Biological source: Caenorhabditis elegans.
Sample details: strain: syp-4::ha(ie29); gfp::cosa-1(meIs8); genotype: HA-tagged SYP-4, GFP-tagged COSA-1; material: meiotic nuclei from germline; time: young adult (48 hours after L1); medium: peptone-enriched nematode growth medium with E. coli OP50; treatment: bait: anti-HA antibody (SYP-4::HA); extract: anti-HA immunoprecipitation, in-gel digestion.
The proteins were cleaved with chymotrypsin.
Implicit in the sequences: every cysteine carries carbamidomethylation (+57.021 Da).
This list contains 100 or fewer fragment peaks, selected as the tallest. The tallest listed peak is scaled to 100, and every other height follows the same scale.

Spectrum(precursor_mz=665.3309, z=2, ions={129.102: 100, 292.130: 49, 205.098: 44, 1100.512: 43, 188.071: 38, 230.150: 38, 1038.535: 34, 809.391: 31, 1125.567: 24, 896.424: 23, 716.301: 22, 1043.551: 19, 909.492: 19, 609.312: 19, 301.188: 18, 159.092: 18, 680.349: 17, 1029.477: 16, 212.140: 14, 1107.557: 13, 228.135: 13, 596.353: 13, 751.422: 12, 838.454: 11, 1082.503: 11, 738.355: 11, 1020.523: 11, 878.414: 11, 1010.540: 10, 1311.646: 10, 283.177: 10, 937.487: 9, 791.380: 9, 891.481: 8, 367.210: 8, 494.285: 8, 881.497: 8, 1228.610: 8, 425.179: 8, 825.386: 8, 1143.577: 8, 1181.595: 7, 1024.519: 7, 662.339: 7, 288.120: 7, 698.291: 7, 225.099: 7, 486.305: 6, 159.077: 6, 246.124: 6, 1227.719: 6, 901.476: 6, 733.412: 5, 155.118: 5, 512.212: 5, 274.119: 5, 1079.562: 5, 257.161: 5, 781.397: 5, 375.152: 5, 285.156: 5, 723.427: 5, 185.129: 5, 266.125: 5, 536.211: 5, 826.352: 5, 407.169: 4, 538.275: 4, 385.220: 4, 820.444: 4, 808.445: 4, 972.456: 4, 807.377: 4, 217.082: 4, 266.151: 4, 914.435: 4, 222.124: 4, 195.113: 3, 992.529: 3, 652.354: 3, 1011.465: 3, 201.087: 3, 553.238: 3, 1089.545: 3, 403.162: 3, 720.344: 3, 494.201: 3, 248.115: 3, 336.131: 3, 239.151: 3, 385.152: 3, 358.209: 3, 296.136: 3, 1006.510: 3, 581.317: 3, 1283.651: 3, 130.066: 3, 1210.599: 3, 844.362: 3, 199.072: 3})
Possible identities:
- TKAGKQHSAESW | near certain
Formula: C57H88N18O19
Share of listed intensity explained: 55%
Protein: Large ribosomal subunit protein uL4 (rpl-4, O02056)
Residues: 55-66
Taxon: Caenorhabditis elegans
Order taken from the database: none
Identified fragments: 159.077 internal SA; 159.092 imm(W); 199.072 internal ES-H2O; 201.087 internal AE; 205.098 y1+; 212.140 b2-H2O+; 217.082 internal ES; 225.099 internal HS; 230.150 b2+; 257.161 internal KQ; 266.125 internal QH; 274.119 y2-H2O+; 283.177 b3-H2O+; 288.120 internal SAE; 292.130 y2+; 296.136 internal HSA; 301.188 b3+; 358.209 b4+; 367.210 b7-H2O++; 375.152 internal SAES; 385.220 internal AGKQ; 403.162 y3-H2O+; 425.179 internal HSAE; 486.305 b5+; 596.353 b6-H2O+; 698.291 y6-H2O+; 716.301 y6+; 723.427 a7+; 733.412 b7-H2O+; 751.422 b7+; 820.444 b8-H2O+; 826.352 y7-H2O+; 838.454 b8+; 844.362 y7+; 881.497 a9+; 891.481 b9-H2O+; 909.492 b9+; 972.456 y8+; 1010.540 a10+; 1011.465 y9-H2O+; 1020.523 b10-H2O+; 1029.477 y9+; 1038.535 b10+; 1082.503 y10-H2O+; 1100.512 y10+; 1107.557 b11-H2O+; 1125.567 b11+; 1210.599 y11-H2O+; 1228.610 y11+